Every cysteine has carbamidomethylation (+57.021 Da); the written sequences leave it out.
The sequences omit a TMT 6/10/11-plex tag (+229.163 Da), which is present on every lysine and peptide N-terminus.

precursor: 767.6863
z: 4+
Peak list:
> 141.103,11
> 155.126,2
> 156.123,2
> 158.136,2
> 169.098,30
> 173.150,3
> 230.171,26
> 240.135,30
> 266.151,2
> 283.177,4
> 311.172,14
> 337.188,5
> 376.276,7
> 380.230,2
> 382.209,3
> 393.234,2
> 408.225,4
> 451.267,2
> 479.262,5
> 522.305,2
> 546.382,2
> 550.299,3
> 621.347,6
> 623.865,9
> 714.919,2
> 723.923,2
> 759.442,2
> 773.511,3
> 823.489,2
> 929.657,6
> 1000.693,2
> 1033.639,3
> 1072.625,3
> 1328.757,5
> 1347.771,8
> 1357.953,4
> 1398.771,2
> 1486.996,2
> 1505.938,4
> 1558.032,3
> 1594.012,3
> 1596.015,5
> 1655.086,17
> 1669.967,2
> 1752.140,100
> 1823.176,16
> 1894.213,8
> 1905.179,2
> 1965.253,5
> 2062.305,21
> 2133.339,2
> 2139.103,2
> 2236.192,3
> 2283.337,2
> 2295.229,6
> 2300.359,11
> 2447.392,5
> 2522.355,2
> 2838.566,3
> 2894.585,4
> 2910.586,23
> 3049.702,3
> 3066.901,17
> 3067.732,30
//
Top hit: YLDYEKQHGTEKDVQAVK
Reliability: high, 90%
Calculated mass: 3066.7161 Da
Mass error: -0.0 ppm
Explained intensity: 18%
Source protein: Protein RRP5 homolog (PDCD11, Q14690)
Protein positions: 1838-1855
Organism: Homo sapiens
Observed mass: 3066.716 Da
Order taken from the database: L2-D3, Y4-Q7, H8-D13, V14-Q15, A16-V17
Interpreted peaks:
230.171 → cleaved tag
376.276 → y1
393.234 → b1
546.382 → y3
621.347 → b3
773.511 → y5
1398.771 → b7
1669.967 → y11
2295.229 → b13
2447.392 → y15
2522.355 → b15
3067.732 → precursor

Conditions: The sample analysed here came from Homo sapiens. Conditions of this sample: strain: iPSC line with NKX2-1 GFP and SFTPC tdTomato reporters; material: iPSC-derived alveolar epithelial type 2 cells; genotype: doxycycline-inducible KRAS G12D in AAVS1; extract: whole proteome; tmt mix: doxycycline vs vehicle. The proteins had been digested by trypsin. MS/MS acquired on Q Exactive HF-X. The peak lists were processed by MaxQuant, which moves fragments of known charge to their 1+ m/z.